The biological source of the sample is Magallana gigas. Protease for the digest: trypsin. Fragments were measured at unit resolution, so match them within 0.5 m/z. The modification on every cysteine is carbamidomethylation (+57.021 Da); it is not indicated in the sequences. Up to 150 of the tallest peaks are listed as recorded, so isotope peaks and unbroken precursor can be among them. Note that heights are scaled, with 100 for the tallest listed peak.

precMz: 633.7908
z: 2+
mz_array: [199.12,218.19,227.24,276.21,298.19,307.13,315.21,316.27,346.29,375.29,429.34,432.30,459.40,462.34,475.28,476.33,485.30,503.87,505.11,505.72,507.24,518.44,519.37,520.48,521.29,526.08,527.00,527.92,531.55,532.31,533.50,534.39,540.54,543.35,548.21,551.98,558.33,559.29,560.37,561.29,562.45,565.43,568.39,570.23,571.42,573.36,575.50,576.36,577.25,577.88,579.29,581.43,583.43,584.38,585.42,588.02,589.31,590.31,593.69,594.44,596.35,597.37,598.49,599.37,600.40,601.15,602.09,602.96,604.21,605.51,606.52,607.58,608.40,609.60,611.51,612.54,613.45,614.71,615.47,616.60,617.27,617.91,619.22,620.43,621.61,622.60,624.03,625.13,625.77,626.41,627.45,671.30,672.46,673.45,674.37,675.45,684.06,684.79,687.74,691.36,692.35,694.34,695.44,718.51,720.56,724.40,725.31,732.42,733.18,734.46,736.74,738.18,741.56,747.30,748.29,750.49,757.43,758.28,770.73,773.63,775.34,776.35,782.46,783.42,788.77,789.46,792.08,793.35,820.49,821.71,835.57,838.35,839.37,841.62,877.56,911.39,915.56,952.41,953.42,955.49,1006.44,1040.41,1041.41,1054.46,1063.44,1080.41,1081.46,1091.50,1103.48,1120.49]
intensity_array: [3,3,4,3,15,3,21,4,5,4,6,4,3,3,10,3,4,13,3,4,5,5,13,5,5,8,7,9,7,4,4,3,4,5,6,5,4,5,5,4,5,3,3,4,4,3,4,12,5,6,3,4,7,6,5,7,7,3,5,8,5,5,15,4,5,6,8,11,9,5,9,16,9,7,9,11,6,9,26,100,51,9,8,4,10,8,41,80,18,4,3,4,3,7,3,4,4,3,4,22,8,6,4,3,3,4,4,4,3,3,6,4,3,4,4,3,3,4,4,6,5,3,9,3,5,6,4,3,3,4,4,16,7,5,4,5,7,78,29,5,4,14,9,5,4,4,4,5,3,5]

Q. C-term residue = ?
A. That is lysine (K).

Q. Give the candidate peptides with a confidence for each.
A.
#1 WQNFSEEQAK 0.99

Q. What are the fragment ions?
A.
218.19,y(2)
298.19,b(2)-NH3
315.21,b(2)
475.28,y(4)
476.33,y(4) 13C
558.33,b(4)-H2O
559.29,b(4)-NH3
576.36,b(4)
577.25,b(4) 13C
625.13,precursor-H2O++
691.36,y(6)
692.35,y(6) 13C
775.34,b(6)-NH3
838.35,y(7)
839.37,y(7) 13C
952.41,y(8)
953.42,y(8) 13C
1103.48,b(9)-NH3
1120.49,b(9)

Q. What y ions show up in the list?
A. y2, y4, y6, y7 and y8.

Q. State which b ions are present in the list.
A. b2, b4 and b9.